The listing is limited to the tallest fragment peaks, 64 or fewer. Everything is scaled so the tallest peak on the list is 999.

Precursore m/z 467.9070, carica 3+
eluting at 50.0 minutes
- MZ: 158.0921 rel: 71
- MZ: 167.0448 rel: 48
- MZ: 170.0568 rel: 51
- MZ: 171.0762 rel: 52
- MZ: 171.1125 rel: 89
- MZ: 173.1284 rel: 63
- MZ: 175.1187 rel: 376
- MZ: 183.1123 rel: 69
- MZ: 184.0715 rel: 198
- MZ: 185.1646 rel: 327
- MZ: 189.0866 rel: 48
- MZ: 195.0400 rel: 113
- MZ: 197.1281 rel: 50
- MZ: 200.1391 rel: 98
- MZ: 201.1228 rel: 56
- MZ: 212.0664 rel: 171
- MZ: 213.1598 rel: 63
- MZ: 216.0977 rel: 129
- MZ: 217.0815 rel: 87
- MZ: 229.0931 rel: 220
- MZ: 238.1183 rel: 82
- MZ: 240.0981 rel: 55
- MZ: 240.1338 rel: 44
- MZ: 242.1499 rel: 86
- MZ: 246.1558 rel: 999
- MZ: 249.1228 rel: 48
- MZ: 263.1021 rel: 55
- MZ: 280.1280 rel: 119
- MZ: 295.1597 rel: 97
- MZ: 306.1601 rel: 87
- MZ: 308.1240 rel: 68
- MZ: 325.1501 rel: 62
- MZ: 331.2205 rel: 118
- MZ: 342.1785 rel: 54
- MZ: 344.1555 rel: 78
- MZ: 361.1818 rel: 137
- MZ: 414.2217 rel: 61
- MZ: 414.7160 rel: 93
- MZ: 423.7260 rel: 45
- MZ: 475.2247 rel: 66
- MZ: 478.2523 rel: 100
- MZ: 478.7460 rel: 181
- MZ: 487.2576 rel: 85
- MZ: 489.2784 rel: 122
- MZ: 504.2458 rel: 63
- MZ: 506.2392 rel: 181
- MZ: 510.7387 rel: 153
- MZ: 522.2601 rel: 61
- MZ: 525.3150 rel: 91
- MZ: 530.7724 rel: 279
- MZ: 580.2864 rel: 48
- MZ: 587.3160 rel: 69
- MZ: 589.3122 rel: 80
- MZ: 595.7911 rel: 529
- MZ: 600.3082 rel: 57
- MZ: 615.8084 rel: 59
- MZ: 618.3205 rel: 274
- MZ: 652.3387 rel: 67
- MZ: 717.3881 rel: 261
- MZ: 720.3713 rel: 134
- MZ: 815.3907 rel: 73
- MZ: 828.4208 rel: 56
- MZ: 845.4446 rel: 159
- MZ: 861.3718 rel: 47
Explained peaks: y1-NH3 158.0921 | internal LS-CO 173.1284 | y1 175.1187 | internal LS-H2O 183.1123 | internal LS 201.1228 | b2-NH3 212.0664 | internal SQ 216.0977 | b2 229.0931 | y2 246.1558 | b3-NH3 325.1501 | b3 342.1785 | y3-NH3 344.1555 | y3 361.1818 | y7-H2O++ 414.2217 | y7-NH3++ 414.7160 | y8-H2O++ 478.2523 | y8-NH3++ 478.7460 | y8++ 487.2576 | y4 489.2784 | y9-NH3++ 522.2601 | y9++ 530.7724 | y10++ 587.3160 | y5-H2O 600.3082 | y5 618.3205 | y6 717.3881 | y7-NH3 828.4208 | y7 845.4446
Leading candidate: NNLSQQVEKDAR [0.99]
Modifications: none; Calculated monoisotopic mass: 1400.7008 Da; Mass error: -1.2 ppm; Backbone bonds with an ion: 10 of 11; Protein: Chromosome partitioning protein ParA (parA, Q5LWF1); Location: 199-210; Species: Ruegeria pomeroyi; Precursor neutral mass: 1400.699 Da; Residues the ladder does not order: none

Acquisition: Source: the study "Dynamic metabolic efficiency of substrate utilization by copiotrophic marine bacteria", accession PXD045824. Organisms in this study: Alteromonas macleodii and Ruegeria pomeroyi DSS-3. Experimental condition: strain: DSS-3; material: cells; medium: acetate. The sample was digested using trypsin. MS/MS acquired on Orbitrap Fusion.